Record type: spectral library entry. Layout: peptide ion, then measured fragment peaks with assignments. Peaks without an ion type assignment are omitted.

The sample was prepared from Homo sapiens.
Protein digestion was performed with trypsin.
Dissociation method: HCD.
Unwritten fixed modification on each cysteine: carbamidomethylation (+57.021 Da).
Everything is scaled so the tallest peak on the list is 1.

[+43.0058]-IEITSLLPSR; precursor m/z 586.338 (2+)
{187.143, 0.03} [internal IT-CO]
{197.128, 0.02} [internal IT-H2O]
{201.122, 0.02} [internal SL]
{215.139, 0.13} [internal IT]
{243.133, 0.16} [internal EI]
{258.145, 0.03} [a2]
{286.139, 0.67} [b2]
{326.170, 0.07} [internal EIT-H2O]
{342.176, 0.08} [y3-NH3]
{344.182, 0.02} [internal EIT]
{359.203, 0.52} [y3]
{371.227, 0.07} [a3]
{399.222, 0.29} [b3]
{472.287, 0.37} [y4]
{482.257, 0.06} [b4-H2O]
{500.270, 0.10} [b4]
{568.346, 0.02} [y5-NH3]
{569.290, 0.08} [b5-H2O]
{672.402, 0.58} [y6]
{682.378, 0.06} [b6-H2O]
{755.440, 0.02} [y7-H2O]
{773.450, 1.00} [y7]
{886.535, 0.37} [y8]
{997.562, 0.05} [b9]
{1015.576, 0.26} [y9]
Confidence: 99%

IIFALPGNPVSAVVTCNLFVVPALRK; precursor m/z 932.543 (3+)
{120.081, 0.21} [immonium F]
{155.082, 0.04} [internal PG]
{157.134, 0.03} [internal AL-CO]
{185.129, 0.05} [internal AL]
{191.118, 0.05} [internal FA-CO]
{199.181, 0.46} [a2]
{219.113, 0.22} [internal FA]
{227.176, 0.54} [b2]
{233.165, 0.04} [internal IF-CO]
{261.160, 0.07} [internal IF]
{269.125, 0.18} [internal PGN]
{332.197, 0.51} [internal IFA]
{366.178, 0.06} [internal PGNP]
{374.244, 0.42} [b3]
{417.287, 0.21} [a4]
{445.282, 0.72} [b4]
{454.268, 0.05} [internal PVSAV]
{465.247, 0.09} [internal PGNPV]
{530.371, 0.09} [a5]
{552.276, 0.04} [internal PGNPVS]
{558.366, 0.11} [b5]
{584.389, 0.45} [y5]
{683.457, 0.17} [y6]
{782.525, 0.08} [y7]
{929.598, 0.10} [y8]
{985.569, 0.12} [y18(2+)]
{986.072, 0.16} [y18(2+) M+1]
{1071.094, 0.03} [y20(2+)]
{1071.597, 0.06} [y20(2+) M+1]
{1110.627, 0.03} [y21-H2O(2+)]
{1111.123, 0.06} [y21-NH3(2+)]
{1119.626, 1.00} [y21(2+)]
{1156.725, 0.04} [y10]
{1176.170, 0.13} [y22(2+)]
{1211.691, 0.05} [y23(2+)]
{1285.229, 0.08} [y24(2+)]
{1316.749, 0.06} [y11]
{1417.800, 0.15} [y12]
{1516.863, 0.13} [y13]
{1615.952, 0.06} [y14]
{1686.984, 0.05} [y15]
{1774.001, 0.09} [y16]
{1970.117, 0.03} [y18]
Confidence: 99%

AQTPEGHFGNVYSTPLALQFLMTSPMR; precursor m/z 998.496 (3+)
{101.071, 0.17} [immonium Q]
{120.080, 0.32} [immonium F]
{136.075, 0.70} [immonium Y]
{175.118, 0.18} [y1]
{183.076, 0.23} [b2-NH3]
{183.148, 0.20} [internal PL-CO]
{200.101, 0.71} [b2]
{211.143, 0.66} [internal PL]
{282.180, 0.61} [internal PLA]
{284.122, 0.16} [b3-NH3]
{301.147, 0.18} [b3]
{395.260, 0.14} [internal PLAL]
{403.210, 0.53} [y3]
{490.242, 0.52} [y4]
{523.322, 0.18} [internal PLALQ]
{591.288, 0.70} [y5]
{722.328, 0.89} [y6]
{752.899, 0.16} [y13(2+)]
{835.402, 0.57} [y7]
{868.389, 0.21} [b8]
{982.480, 1.00} [y8]
{1110.534, 0.90} [y9]
{1301.573, 0.22} [b12]
Confidence: 99%

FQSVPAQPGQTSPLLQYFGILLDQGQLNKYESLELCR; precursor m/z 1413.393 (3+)
{141.102, 0.07} [internal PA-CO]
{169.097, 0.27} [internal PA]
{175.119, 0.11} [y1]
{183.149, 0.06} [internal PL-CO]
{211.143, 0.09} [internal PL]
{259.108, 0.14} [b2-NH3]
{276.134, 0.77} [b2]
{283.140, 0.32} [internal QPG]
{297.156, 0.96} [internal PAQ]
{324.228, 0.09} [internal PLL]
{345.156, 1.00} [b3-H2O]
{363.167, 0.57} [b3]
{368.160, 0.06} [internal YFG]
{384.188, 0.13} [internal PGQT]
{444.225, 0.34} [b4-H2O]
{448.234, 0.16} [y3]
{452.288, 0.12} [internal PLLQ]
{471.220, 0.17} [internal PGQTS]
{568.271, 0.07} [internal PGQTSP]
{577.276, 0.10} [y4]
{579.289, 0.07} [internal PAQPGQ]
{615.352, 0.08} [internal PLLQY]
{740.378, 0.07} [b7-H2O]
{777.392, 0.31} [y6]
{860.926, 0.06} [y14-NH3(2+)]
{906.430, 0.12} [y7]
{1069.497, 0.18} [y8]
{1197.589, 0.19} [y9]
{1280.140, 0.07} [y21(2+)]
{1311.640, 0.21} [y10]
{1424.724, 0.25} [y11]
{1505.787, 0.16} [y25(2+)]
{1609.801, 0.28} [y13]
{1720.830, 0.17} [y14-NH3]
{1737.860, 0.45} [y14]
{1740.885, 0.12} [y30(2+)]
{1741.395, 0.31} [y30(2+) M+1]
{1852.884, 0.40} [y15]
{1965.964, 0.35} [y16]
Confidence: 99%